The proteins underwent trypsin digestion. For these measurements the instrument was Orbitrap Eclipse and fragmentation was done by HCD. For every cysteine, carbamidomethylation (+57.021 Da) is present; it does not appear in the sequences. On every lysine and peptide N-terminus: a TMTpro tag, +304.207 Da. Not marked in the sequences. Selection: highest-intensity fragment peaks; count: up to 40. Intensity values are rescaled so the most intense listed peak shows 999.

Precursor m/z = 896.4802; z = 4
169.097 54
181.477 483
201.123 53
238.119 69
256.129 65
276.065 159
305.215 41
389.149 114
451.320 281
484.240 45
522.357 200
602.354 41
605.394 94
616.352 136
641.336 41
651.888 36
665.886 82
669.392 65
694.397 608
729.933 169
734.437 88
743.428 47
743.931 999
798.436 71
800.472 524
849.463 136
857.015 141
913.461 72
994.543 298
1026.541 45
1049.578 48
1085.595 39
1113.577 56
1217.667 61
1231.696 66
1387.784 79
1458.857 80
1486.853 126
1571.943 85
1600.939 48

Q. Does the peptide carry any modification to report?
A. Yes, this peptide carries oxidation on M26.

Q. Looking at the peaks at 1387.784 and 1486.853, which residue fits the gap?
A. The gap amounts to 99.069; the matching residue is valine (V) at residue mass 99.068.

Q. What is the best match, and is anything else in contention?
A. LGRPSLSSEVGVIICDISNPASLDEM[+15.9949]AK
Confidence: high, 99%
Next best: none

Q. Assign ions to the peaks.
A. 169.097 (PA internal), 201.123 (SL internal), 238.119 (PAS-H2O internal), 256.129 (PAS internal), 276.065 (CD internal), 305.215 (tag ion), 389.149 (ICD internal), 451.320 (y1), 484.240 (PASLD internal), 522.357 (y2), 605.394 (y3-CH4SO), 616.352 (b9(2+)), 641.336 (y9(2+)), 665.886 (b10(2+)), 669.392 (y3), 694.397 (b11(2+)), 734.437 (y4-CH4SO), 743.931 (b12(2+)), 798.436 (y4), 800.472 (b13(2+)), 849.463 (y5-CH4SO), 857.015 (b14(2+)), 913.461 (y5), 994.543 (b16(2+)), 1026.541 (y6), 1049.578 (y7-CH4SO), 1085.595 (b18-H2O(2+)), 1113.577 (y7), 1217.667 (y9-CH4SO), 1231.696 (b9), 1387.784 (b11), 1458.857 (a12), 1486.853 (b12)

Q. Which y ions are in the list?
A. y1, y2, y3, y4, y5, y6, y7 and y9.

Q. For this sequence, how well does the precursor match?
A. The error is -0.4 ppm, given a calculated m/z of 896.4805.

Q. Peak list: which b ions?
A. b9, b10, b11, b12, b13, b14 and b16.